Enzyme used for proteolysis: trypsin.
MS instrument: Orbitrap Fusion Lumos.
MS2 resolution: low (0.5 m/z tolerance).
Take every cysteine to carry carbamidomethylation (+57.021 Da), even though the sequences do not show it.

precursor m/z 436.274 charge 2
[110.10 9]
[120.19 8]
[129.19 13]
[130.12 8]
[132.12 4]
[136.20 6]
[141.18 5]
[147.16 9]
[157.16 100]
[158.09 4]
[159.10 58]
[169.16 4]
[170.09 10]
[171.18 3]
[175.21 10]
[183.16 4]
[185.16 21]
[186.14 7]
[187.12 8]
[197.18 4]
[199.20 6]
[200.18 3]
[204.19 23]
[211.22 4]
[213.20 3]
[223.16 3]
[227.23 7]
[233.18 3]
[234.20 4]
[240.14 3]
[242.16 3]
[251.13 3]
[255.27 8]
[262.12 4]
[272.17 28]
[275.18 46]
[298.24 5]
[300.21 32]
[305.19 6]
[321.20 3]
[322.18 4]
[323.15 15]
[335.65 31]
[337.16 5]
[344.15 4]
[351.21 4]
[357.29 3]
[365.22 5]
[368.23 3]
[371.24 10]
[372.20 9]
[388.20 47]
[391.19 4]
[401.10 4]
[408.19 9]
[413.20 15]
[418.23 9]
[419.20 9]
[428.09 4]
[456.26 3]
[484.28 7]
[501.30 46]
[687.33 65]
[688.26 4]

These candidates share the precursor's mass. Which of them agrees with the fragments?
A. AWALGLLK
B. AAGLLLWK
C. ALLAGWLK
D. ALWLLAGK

Best fit: D
Matching the b and y ions to the spectrum gives 3 for A, 5 for B, 6 for C and 12 for D.

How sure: confident, 99%
Interpreted peaks: 147.16 -> y1, 204.19 -> y2, 275.18 -> y3, 388.20 -> y4, 501.30 -> y5, 687.33 -> y6, 185.16 -> b2, 371.24 -> b3, 484.28 -> b4, 129.19 -> y1-H2O, 187.12 -> y2-NH3, 157.16 -> a2, 159.10 -> immonium W, 688.26 -> y6 iso1